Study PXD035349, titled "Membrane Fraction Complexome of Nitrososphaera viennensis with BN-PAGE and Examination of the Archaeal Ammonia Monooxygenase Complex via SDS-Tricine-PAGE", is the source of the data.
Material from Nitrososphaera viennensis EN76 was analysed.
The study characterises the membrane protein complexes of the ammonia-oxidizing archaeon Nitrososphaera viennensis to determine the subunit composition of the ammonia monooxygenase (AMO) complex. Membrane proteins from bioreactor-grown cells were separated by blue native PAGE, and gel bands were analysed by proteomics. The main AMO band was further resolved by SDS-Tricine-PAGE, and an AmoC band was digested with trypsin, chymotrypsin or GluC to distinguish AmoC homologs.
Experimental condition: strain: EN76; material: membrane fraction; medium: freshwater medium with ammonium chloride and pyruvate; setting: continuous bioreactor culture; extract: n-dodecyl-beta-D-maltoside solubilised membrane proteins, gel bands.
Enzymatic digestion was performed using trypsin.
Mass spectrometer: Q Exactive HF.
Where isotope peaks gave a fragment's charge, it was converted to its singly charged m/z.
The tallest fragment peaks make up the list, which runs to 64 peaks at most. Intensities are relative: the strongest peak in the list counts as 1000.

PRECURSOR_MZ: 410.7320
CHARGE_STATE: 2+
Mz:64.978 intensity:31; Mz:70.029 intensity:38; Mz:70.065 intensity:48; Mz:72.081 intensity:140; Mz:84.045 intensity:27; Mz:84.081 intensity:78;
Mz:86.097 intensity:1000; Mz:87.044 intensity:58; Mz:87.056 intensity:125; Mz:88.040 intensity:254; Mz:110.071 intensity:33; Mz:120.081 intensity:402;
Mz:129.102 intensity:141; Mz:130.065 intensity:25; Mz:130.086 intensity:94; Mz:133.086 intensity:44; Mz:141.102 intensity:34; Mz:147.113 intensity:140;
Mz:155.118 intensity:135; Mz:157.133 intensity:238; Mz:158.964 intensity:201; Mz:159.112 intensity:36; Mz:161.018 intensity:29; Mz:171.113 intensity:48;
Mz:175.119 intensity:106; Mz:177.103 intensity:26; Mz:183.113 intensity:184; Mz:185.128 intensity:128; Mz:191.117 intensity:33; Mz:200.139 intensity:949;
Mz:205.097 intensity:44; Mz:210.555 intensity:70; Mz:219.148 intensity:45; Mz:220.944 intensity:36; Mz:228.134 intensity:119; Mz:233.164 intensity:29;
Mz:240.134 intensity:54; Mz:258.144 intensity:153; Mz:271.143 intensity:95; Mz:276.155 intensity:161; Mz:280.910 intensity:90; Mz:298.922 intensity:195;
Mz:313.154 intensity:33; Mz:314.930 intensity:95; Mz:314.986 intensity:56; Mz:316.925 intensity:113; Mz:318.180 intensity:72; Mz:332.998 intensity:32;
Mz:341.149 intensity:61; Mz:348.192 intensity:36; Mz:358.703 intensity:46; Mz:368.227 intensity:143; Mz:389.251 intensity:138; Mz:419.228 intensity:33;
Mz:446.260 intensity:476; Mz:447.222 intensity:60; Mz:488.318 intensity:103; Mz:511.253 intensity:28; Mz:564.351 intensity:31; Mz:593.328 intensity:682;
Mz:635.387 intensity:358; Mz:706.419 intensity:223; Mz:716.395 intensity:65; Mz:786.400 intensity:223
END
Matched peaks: y1 at 147.113 | y2 at 276.155 | y4 at 446.260 | y5 at 593.328 | y6 at 706.419 | b2 at 228.134 | y1-H2O at 129.102 | y1-NH3 at 130.086 | y2-H2O at 258.144 | a1 at 87.056 | a2 at 200.139 | int GL at 171.113 | int FG-CO at 177.103 | int FG at 205.097 | int LFG at 318.180 | int FGLE at 447.222 | imm(E-H2O) at 84.045 | imm(K-NH3) at 84.081 | imm(L/I) at 86.097 | imm(F) at 120.081
Proposed peptide: NLFGLEK
Est. probability: 98%
Formula: C38H61N9O11
Monoisotopic mass: 819.4491 Da
Intensity explained: 56%
Bond coverage: 5 of 6
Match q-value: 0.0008
Measured neutral mass: 819.449 Da
Order not fixed by the main ion series: G4-L5